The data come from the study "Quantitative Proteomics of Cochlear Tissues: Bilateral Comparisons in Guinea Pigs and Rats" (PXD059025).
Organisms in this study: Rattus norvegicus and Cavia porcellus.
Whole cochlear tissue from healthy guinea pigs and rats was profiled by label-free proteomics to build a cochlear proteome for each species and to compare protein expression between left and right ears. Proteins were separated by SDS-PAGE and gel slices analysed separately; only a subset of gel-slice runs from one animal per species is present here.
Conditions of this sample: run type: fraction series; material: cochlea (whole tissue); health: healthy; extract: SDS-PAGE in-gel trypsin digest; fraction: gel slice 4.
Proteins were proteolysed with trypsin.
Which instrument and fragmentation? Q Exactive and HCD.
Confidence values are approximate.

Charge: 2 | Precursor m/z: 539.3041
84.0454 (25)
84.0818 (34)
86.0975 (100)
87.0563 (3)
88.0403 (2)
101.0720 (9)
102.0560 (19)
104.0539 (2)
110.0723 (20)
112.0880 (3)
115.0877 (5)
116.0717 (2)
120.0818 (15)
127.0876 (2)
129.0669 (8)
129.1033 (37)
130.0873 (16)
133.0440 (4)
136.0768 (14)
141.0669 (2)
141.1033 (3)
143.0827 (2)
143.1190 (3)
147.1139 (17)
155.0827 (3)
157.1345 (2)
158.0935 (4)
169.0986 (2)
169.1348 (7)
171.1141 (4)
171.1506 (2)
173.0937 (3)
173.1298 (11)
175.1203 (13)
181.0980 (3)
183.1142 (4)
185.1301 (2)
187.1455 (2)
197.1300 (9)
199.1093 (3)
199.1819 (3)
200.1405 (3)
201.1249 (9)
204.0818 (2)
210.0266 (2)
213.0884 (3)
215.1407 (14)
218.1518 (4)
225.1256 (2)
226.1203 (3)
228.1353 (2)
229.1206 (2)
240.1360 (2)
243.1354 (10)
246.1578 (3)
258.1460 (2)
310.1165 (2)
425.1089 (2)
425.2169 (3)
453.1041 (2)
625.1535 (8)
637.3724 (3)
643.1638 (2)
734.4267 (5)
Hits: {"LETPVLSYR": 0.98}
Elemental formula: C49H80N12O15 | Calculated monoisotopic mass: 1076.5866 Da | Share of listed intensity explained: 42% | Bonds covered: 5 of 8 | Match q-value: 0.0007 | Taxon: Rattus norvegicus | Residues whose order the peaks leave open: L1-E2, V5-L6, S7-Y8
Annotated peaks:
  84.05 imm. E-H2O
  86.10 imm. L/I
  102.06 imm. E
  112.09 imm. R-NH3
  136.08 imm. Y
  158.09 y1-NH3
  175.12 y1
  215.14 a2
  225.13 b2-H2O
  243.14 b2
  425.22 y3
  637.37 y5
  734.43 y6